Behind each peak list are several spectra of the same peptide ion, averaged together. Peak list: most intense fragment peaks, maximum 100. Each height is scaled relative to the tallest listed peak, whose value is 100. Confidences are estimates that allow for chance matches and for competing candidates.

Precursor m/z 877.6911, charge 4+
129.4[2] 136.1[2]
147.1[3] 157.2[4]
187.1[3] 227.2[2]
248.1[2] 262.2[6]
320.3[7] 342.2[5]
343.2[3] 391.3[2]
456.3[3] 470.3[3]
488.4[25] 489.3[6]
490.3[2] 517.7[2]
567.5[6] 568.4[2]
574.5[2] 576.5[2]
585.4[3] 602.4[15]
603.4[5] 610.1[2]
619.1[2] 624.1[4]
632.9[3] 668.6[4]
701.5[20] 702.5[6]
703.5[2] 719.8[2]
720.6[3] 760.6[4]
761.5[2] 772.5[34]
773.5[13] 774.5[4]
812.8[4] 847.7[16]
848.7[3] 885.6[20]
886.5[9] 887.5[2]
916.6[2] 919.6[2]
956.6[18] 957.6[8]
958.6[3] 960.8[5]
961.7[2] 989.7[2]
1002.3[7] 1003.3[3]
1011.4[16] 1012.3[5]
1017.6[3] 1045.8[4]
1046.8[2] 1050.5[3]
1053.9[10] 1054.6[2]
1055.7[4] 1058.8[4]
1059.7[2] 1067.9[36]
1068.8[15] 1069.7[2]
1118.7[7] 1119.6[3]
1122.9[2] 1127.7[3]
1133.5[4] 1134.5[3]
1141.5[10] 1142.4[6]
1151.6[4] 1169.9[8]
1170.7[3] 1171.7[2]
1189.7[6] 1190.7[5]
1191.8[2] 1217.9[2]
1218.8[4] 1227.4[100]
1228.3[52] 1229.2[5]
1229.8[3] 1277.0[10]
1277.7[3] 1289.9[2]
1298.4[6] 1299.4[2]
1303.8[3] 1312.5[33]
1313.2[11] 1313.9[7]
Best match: VAGGTRDDFMTIATTRPETIFGDVAIAVNPEDK
P(correct): 99%
Other candidates: -
Mods: none
Theoretical neutral mass: 3506.7351 Da
Cleavages seen: 16 of 32
Fragment assignments: 147.1 y1; 262.2 y2; 391.3 y3; 470.3 y4-H2O; 488.4 y4; 489.3 y4 M+1; 602.4 y5; 603.4 y5 M+1; 701.5 y6; 702.5 y6 M+1; 772.5 y7 or b8; 847.7 b16^2; 885.6 y8; 886.5 y8 M+1; 919.6 b9; 956.6 y9; 957.6 y9 M+1; 1011.4 b19^2; 1050.5 b10; 1055.7 y10; 1067.9 b20^2; 1141.5 b21^2; 1151.6 b11; 1227.4 b23^2; 1229.8 y23^2; 1277.0 b24^2; 1312.5 b25^2

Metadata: This one is from Zea mays. For these spectra the fragmentation method was HCD. Fragments were measured at unit resolution, so match them within 0.5 m/z.